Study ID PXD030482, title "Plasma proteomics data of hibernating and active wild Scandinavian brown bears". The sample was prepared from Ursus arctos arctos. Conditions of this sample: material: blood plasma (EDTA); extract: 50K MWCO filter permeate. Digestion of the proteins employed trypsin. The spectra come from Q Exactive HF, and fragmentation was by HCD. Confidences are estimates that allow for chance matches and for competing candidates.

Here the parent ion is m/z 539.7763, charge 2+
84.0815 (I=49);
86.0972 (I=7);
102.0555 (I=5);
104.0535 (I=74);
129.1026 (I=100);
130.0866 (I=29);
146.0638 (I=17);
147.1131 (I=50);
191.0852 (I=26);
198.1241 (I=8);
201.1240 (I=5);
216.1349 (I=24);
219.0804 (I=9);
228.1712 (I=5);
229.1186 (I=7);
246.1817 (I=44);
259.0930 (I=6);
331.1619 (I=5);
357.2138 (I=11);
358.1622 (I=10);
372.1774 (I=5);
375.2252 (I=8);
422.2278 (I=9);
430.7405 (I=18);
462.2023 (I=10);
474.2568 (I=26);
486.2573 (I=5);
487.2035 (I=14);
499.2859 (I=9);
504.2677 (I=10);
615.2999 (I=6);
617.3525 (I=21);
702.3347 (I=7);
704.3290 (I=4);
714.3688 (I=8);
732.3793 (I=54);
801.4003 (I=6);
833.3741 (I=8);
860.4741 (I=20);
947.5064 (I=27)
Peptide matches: {"MSKDLEEVK": "99%"}
Theoretical neutral mass: 1077.5376 Da | Explained intensity: 94% | Backbone bonds with an ion: 8 of 8 | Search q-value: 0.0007 | Neutral mass: 1077.538 Da
Peaks accounted for:
84.0815	immonium K-NH3
86.0972	immonium L/I
102.0555	immonium E
104.0535	immonium M
129.1026	y1-H2O
130.0866	y1-NH3
147.1131	y1
191.0852	a2
198.1241	internal-SK-H2O
201.1240	internal-DL-CO
216.1349	internal-SK
219.0804	b2
228.1712	y2-H2O
229.1186	internal-DL
246.1817	y2
259.0930	internal-EE
331.1619	internal-SKD
357.2138	y3-H2O
358.1622	internal-DLE
372.1774	internal-LEE
375.2252	y3
422.2278	y7-NH3++
430.7405	y7++
462.2023	b4
474.2568	y8++
486.2573	y4-H2O
487.2035	internal-DLEE
504.2677	y4
617.3525	y5
704.3290	b6
714.3688	y6-H2O
732.3793	y6
833.3741	b7
860.4741	y7
947.5064	y8